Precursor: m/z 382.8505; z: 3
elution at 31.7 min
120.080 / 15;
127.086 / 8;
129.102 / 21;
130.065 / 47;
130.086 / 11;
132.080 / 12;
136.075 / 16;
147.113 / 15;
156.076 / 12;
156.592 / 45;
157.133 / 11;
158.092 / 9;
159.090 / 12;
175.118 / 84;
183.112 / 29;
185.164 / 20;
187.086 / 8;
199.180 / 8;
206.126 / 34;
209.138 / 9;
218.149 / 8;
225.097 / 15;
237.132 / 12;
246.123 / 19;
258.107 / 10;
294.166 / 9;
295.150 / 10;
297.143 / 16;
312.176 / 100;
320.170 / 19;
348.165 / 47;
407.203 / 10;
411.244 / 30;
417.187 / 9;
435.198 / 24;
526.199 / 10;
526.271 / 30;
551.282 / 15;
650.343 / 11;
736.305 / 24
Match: (pyro)-QVHSWDVHR
Est. probability: 99%
PTMs: cyclisation to pyroglutamate on the N-terminus
Chemical formula: C51H71N17O14
Calculated mass: 1145.5366 Da
Precursor mass error: -6.1 ppm
Intensity explained: 67%
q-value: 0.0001
Neutral mass: 1145.530 Da
Order not fixed by the main ion series: Q1-H3
Annotated peaks:
- 156.592: y2^2
- 158.092: y1-NH3
- 159.090: imm W
- 175.118: y1
- 183.112: a2
- 206.126: y3^2
- 209.138: internal VH-CO
- 225.097: internal HS
- 237.132: internal VH
- 294.166: y2-H2O
- 295.150: y2-NH3
- 312.176: y2
- 320.170: a3
- 348.165: b3
- 407.203: a4
- 411.244: y3
- 417.187: b4-H2O
- 435.198: b4
- 526.199: internal HSWD
- 526.271: y4
- 736.305: b6

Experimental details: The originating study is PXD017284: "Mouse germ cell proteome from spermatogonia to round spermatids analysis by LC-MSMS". The sample derives from Mus musculus. Sample details: material: male germ cells; fraction: fraction 2. Protein cleavage by trypsin. MS/MS on Q Exactive HF, fragmentation by HCD.